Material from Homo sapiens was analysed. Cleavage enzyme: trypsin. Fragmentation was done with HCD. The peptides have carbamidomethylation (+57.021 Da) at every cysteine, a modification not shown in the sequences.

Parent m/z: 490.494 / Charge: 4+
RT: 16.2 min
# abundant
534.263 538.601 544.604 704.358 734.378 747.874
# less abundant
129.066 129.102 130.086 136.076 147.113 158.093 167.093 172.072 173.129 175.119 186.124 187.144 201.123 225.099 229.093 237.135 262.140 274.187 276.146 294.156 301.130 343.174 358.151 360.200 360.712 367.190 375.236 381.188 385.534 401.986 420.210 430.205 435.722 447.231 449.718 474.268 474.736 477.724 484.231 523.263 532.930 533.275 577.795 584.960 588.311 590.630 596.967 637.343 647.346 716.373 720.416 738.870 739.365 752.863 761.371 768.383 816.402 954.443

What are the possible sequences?
1. [+43.0058]-GAGVHSGERPPHSLSSNAR (prob. 99%)

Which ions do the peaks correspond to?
{"175.119": "y1", "360.200": "y3", "447.231": "y4", "534.263": "y5", "647.346": "y6", "734.378": "y7", "533.275": "y10 2+", "704.358": "y13 2+", "747.874": "y14 2+", "816.402": "y15 2+", "544.604": "y15 3+", "172.072": "b2", "229.093": "b3", "158.093": "y1-NH3", "343.174": "y3-NH3", "430.205": "y4-NH3", "716.373": "y7-H2O", "738.870": "y14-H2O 2+", "739.365": "y14-NH3 2+", "129.066": "int(AG)", "173.129": "int(SL-CO)", "201.123": "int(SL)", "225.099": "int(HS)", "237.135": "int(VH)", "294.156": "int(GVH)", "381.188": "int(GVHS)"}

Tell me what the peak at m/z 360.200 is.
mz=360.200; ion=y3; description=the last 3 residues (NAR), charge 1+